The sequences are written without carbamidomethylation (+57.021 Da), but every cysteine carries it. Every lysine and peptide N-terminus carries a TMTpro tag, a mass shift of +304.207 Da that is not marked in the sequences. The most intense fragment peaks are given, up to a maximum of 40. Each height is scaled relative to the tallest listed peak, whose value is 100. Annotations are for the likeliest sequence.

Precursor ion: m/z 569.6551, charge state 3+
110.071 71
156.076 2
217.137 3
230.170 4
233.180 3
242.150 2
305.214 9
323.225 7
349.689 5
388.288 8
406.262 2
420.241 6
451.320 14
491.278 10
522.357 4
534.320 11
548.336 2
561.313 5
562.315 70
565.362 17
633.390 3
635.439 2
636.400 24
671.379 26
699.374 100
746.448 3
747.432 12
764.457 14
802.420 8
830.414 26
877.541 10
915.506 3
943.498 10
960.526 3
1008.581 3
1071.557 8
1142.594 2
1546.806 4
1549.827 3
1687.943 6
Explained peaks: 451.320 [y1], 565.362 [y2], 636.400 [y3], 764.457 [y4], 877.541 [y5], 1008.581 [y6], 420.241 [b1], 491.278 [b2], 562.315 [b3], 699.374 [b4], 830.414 [b5], 943.498 [b6], 1071.557 [b7], 1142.594 [b8], 548.336 [y2-NH3], 746.448 [y4-H2O], 747.432 [y4-NH3], 534.320 [a3], 671.379 [a4], 802.420 [a5], 915.506 [a6], 242.150 [LQ internal], 110.071 [imm. H], 305.214 [cleaved tag]
Proposed sequence: DAAHMLQANK
P(correct): 0.99
Calculated monoisotopic mass: 1705.9431 Da
Precursor mass error: +0.2 ppm
Intensity explained: 88%
Backbone bonds with an ion: 9 of 9
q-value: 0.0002
Observed mass: 1705.943 Da

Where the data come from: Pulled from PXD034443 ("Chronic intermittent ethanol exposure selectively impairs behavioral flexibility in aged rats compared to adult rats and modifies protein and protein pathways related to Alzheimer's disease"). Derived from Rattus norvegicus. Protein digestion was performed with trypsin. Mass spectrometer: Q Exactive HF.